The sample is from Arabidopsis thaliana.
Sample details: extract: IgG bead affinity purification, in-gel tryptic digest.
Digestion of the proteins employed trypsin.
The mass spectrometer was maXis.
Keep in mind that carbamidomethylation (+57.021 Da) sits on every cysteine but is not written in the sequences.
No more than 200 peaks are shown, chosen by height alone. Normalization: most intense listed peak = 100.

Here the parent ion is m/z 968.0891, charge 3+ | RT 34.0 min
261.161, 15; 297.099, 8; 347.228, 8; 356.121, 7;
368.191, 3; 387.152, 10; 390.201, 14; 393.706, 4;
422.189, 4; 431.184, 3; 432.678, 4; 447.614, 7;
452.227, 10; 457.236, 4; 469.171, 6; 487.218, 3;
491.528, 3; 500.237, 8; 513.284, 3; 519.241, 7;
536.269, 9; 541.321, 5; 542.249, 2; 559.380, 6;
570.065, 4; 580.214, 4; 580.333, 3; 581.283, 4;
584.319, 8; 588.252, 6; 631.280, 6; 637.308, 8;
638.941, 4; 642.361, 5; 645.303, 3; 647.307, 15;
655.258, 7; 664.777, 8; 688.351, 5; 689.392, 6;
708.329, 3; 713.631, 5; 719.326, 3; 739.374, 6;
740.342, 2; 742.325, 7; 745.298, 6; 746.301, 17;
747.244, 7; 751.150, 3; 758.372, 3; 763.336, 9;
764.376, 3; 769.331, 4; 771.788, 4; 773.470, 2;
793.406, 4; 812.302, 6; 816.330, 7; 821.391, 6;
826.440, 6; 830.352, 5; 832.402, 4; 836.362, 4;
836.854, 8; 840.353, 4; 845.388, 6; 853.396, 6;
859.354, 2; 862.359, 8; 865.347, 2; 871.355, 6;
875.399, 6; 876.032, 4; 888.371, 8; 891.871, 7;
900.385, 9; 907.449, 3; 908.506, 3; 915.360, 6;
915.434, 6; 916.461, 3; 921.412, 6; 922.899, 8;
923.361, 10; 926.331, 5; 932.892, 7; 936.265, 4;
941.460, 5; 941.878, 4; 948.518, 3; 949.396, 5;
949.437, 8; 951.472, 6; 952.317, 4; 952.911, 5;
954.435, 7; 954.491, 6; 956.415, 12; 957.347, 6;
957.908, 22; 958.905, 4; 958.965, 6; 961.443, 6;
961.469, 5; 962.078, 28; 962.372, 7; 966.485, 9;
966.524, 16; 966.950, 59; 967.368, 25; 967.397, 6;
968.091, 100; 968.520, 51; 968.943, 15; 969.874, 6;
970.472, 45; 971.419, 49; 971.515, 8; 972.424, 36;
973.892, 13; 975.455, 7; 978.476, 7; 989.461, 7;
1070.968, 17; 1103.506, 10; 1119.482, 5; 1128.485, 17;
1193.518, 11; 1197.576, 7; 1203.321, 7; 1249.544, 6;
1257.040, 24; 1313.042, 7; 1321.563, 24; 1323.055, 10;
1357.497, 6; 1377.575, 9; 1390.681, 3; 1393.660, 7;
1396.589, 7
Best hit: IFEEQDNLNQGENEDGEDGEHLSGVK
Assignment confidence: probable, 90%
Close rivals: none found
Monoisotopic mass: 2901.2537 Da | Mass error: -2.8 ppm | Bonds covered: 11 of 25 | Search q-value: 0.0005 | Measured neutral mass: 2901.245 Da
Fragment assignments: 261.161 b2, 387.152 internal EEQ, 390.201 b3, 519.241 b4, 647.307 b5, 745.298 b6-NH3, 826.440 y8, 836.362 y16 2+, 859.354 b7-NH3, 891.871 y17-NH3 2+, 900.385 y17 2+, 941.460 y9, 962.078 precursor-H2O 3+, 968.091 precursor 3+, 989.461 b8, 1070.968 y20 2+, 1103.506 b9, 1119.482 y21-H2O 2+, 1128.485 y21 2+, 1257.040 b22 2+, 1313.042 y24-NH3 2+, 1321.563 y24 2+